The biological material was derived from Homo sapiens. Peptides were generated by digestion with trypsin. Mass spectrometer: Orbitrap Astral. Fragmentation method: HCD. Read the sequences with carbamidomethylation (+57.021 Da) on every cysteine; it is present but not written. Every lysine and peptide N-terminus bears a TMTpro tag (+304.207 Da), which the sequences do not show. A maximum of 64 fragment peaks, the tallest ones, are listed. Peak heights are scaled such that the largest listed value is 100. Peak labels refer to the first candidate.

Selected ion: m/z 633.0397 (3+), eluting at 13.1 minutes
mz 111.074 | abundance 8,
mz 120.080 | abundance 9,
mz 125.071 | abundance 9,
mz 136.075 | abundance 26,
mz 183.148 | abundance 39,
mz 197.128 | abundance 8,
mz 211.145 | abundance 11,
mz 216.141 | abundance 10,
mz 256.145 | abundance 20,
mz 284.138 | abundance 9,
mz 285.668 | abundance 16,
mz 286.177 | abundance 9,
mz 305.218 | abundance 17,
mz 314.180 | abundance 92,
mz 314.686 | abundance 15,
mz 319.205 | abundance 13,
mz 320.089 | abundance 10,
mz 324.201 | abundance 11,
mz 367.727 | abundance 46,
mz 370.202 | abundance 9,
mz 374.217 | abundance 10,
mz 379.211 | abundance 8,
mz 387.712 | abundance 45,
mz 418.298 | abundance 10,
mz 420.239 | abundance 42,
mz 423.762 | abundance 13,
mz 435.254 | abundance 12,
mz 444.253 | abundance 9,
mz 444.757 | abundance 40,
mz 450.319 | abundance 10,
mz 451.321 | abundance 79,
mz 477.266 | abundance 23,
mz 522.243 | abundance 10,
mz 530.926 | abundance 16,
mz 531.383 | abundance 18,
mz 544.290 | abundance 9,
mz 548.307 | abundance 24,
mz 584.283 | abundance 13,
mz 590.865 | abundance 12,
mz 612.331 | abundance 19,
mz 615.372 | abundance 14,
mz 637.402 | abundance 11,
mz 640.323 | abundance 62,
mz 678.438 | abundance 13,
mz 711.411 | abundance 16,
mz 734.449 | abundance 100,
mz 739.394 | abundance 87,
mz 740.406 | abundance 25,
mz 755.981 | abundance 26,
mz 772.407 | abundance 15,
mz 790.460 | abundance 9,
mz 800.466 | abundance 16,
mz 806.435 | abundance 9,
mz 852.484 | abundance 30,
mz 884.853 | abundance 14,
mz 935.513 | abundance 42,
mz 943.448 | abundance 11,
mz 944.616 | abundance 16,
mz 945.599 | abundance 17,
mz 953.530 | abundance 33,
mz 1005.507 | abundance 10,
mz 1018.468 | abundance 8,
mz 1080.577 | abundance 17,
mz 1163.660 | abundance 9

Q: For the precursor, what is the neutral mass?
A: A neutral mass of 1896.097 Da follows from (m/z − 1.00728) × 3.

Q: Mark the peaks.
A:
  451.32 y1
  637.40 y2
  319.21 y2++
  734.45 y3
  367.73 y3++
  420.24 b1
  477.27 b2
  640.32 b3
  739.39 b4
  852.48 b5
  953.53 b6
  1163.66 b8
  935.51 b6-H2O
  612.33 a3
  183.15 int(PL-CO)
  211.15 int(PL)
  256.15 int(PW-CO)
  284.14 int(PW)
  136.08 imm Y

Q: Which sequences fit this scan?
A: DGYVLTPLPWK (confidence 99%)

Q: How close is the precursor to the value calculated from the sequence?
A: The calculated m/z equals 633.0408; accordingly, the error equals -1.8 ppm.